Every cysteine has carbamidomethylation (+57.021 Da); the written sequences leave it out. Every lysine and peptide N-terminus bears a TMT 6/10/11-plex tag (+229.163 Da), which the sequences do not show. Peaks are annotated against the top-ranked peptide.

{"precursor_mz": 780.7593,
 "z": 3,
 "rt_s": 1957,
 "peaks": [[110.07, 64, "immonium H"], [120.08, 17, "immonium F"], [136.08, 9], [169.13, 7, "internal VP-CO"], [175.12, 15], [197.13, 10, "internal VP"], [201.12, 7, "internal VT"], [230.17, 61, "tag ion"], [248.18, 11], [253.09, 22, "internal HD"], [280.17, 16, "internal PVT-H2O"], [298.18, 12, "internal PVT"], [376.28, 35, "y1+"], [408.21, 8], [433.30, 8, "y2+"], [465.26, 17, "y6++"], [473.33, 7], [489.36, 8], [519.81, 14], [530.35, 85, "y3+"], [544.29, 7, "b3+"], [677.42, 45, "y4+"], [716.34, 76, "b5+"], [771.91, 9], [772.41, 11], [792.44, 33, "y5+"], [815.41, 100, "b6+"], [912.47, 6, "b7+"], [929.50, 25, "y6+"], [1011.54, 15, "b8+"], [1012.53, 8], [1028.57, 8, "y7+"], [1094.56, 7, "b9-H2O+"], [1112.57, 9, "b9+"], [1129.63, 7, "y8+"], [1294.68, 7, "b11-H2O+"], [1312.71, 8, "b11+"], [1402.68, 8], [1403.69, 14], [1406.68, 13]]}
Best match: DAQGDVPVTVTVHDFPGK - 99%
Mods: only the fixed ones
Chemical formula: C99[13C]8H168N24[15N]2O32
Calculated mass: 2339.2527 Da
Mass error: +1.4 ppm
Intensity explained: 84%
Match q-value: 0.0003
Source protein: Complement C3 (C3, P01024)
Peptide ends: one end was not made by the enzyme
Order taken from the database: D1-Q3, G4-D5

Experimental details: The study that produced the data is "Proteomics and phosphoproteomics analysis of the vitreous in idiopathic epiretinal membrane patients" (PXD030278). The sample was obtained from Homo sapiens. The sample: material: vitreous humor. The peptides result from digestion with trypsin. Instrument used: Orbitrap Exploris 480. Fragmentation used: HCD.